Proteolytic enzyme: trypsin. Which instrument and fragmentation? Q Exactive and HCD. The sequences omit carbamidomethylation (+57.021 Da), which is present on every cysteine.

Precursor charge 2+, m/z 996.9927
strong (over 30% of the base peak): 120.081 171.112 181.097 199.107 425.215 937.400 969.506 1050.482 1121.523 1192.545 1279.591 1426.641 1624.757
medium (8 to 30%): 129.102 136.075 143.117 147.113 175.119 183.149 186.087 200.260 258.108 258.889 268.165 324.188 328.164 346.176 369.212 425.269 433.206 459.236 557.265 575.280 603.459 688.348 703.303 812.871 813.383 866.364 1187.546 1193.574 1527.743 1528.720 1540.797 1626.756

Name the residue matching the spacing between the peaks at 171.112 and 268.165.
A residue mass of 97.053, that of proline (P), matches the observed gap of 97.053.

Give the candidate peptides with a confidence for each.
1) GIPTPTFSAAIAYYDSYR, 99%

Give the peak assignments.
120.081 imm(F), 136.075 imm(Y), 143.117 a2, 171.112 b2, 175.119 y1, 181.097 int PT-H2O, 199.107 int PT, 268.165 b3, 328.164 int PTF-H2O, 346.176 int PTF, 369.212 b4, 425.215 y3, 433.206 int PTFS, 575.280 int PTFSAA, 703.303 y5, 866.364 y6, 937.400 y7, 1050.482 y8, 1121.523 y9, 1279.591 y11, 1624.757 y14